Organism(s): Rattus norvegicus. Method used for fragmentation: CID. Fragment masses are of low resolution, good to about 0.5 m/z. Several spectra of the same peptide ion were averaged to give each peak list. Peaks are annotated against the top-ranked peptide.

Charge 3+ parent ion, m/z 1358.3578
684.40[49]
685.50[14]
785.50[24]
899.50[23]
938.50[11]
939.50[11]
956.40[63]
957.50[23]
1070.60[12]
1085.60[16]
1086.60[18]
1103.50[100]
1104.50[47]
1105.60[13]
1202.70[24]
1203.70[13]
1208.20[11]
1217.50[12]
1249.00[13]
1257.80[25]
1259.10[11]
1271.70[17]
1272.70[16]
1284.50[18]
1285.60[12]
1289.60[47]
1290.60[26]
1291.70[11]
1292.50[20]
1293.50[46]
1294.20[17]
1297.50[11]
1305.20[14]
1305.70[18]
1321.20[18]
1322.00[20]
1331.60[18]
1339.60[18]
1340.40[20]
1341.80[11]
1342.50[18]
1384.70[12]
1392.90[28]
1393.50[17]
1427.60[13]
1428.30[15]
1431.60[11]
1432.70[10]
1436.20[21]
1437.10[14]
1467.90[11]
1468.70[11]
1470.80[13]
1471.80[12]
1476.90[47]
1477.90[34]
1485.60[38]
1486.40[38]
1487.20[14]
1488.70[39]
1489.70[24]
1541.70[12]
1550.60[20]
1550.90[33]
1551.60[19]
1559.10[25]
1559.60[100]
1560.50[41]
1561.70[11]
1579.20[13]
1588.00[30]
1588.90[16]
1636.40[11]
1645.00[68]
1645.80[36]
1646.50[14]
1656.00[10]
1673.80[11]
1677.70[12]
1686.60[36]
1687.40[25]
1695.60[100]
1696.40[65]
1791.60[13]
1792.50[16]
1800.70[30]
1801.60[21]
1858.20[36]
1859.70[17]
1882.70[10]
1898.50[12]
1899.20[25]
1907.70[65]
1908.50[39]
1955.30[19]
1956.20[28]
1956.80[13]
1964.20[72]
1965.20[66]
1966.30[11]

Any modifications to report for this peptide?
None.

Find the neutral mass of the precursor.
Evaluating 3 × (m/z − 1.00728) gives 4072.052 Da.

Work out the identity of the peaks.
684.40 is y6; 685.50 is y6 13C; 785.50 is y7; 899.50 is y8; 956.40 is y9; 957.50 is y9 13C; 1070.60 is b19²⁺; 1103.50 is y10; 1104.50 is y10 13C; 1202.70 is y11; 1203.70 is y11 13C; 1208.20 is b22²⁺; 1217.50 is b10; 1257.80 is y26²⁺ or b23²⁺; 1289.60 is y12; 1290.60 is y12 13C; 1293.50 is b24²⁺; 1297.50 is b11-NH3; 1322.00 is b25²⁺; 1392.90 is b27²⁺; 1431.60 is y14; 1432.70 is y14 13C; 1436.20 is b28²⁺; 1485.60 is b29²⁺; 1488.70 is y15; 1489.70 is y15 13C; 1559.10 is b30²⁺; 1588.00 is b31²⁺; 1645.00 is b32²⁺; 1695.60 is b33²⁺; 1800.70 is b35²⁺; 1858.20 is b36²⁺; 1882.70 is b16; 1898.50 is b37-H2O²⁺; 1907.70 is b37²⁺; 1964.20 is b38²⁺

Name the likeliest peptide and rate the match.
NWYQGDNPNKPMNPLITGVFGAVAGAASVFGNTPLDVIK
Certainty: 0.99
Alternative assignments: n/a